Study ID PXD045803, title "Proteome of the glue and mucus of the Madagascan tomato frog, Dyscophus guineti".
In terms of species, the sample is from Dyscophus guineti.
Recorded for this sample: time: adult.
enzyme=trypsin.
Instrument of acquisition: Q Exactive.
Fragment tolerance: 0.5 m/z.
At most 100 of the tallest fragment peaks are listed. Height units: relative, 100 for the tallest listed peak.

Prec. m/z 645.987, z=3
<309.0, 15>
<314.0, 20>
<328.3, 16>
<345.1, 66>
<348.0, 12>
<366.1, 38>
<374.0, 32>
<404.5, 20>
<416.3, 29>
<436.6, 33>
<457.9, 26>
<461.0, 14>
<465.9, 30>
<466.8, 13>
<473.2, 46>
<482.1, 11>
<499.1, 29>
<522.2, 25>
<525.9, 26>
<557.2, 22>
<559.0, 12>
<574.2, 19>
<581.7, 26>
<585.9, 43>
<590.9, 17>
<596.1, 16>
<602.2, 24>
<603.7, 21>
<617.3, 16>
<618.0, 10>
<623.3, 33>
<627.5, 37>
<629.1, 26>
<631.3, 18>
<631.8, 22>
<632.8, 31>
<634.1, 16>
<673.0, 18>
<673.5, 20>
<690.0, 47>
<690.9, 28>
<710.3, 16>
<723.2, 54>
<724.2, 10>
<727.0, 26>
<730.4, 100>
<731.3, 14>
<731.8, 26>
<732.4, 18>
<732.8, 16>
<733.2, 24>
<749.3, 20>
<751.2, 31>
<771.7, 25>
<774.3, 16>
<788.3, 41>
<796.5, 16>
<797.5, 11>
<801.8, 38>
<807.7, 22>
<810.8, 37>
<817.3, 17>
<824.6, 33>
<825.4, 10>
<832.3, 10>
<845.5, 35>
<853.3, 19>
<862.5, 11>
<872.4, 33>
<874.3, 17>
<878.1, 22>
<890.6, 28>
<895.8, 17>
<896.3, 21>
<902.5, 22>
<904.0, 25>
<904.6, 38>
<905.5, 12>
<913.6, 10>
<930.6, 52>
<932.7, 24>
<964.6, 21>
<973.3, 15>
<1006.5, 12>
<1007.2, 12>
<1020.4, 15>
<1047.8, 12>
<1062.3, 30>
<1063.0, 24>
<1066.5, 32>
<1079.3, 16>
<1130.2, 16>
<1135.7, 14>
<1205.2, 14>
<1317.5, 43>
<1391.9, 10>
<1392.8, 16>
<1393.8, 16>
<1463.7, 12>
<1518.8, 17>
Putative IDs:
  GMKPGMSWMSIGSLGAPTK 0.99
Modified residues: none | Formula: C84H138N22O24S3 | Theoretical neutral mass: 1934.9416 Da | Explained intensity: 24% | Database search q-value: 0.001 | Neutral mass: 1934.939 Da | Order not shown by the fragments: G1-M2, P4-G5, S7-M9, S10-I11, S13-L14, P17-K19
Ions assigned: 730.4 = y8 | 345.1 = y3 | 930.6 = y10 | 473.2 = y5 | 810.8 = y16²⁺ | 623.3 = b12-H2O²⁺ | 465.9 = y10²⁺ | 416.3 = y4 | 602.2 = b6 | 733.2 = y14²⁺ | 603.7 = b11²⁺ | 673.5 = y7 | 732.4 = b14²⁺ | 874.3 = y17²⁺ | 796.5 = b16²⁺ | 731.3 = y8 isotope | 1006.5 = b9 | 1463.7 = b14